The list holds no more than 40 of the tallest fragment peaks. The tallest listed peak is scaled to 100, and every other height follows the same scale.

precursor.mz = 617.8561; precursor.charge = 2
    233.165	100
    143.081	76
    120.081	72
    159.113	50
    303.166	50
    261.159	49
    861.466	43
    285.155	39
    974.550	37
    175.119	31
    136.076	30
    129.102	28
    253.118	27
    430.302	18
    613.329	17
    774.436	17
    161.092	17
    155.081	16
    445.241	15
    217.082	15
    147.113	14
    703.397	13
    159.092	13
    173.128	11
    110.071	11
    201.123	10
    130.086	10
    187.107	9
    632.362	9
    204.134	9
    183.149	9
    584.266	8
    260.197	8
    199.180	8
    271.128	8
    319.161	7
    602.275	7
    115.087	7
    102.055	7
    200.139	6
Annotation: 147.113 is y1; 260.197 is y2; 430.302 is y4; 632.362 is y6; 703.397 is y7; 774.436 is y8; 861.466 is y9; 974.550 is y10; 261.159 is b2; 129.102 is y1-H2O; 130.086 is y1-NH3; 233.165 is a2; 115.087 is int(AA-CO); 143.081 is int(AA); 173.128 is int(IS-CO); 201.123 is int(IS); 120.081 is immonium F
Proposed sequence: FIISAASDGLLK
Match confidence: very strong, 99%
Monoisotopic mass: 1233.6969 Da
Precursor error: +0.6 ppm
Backbone bonds with an ion: 8 of 11
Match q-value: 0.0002

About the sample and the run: This one is from Drosophila melanogaster. Protease: trypsin. Instrument used: Q Exactive. Fragmentation used: HCD.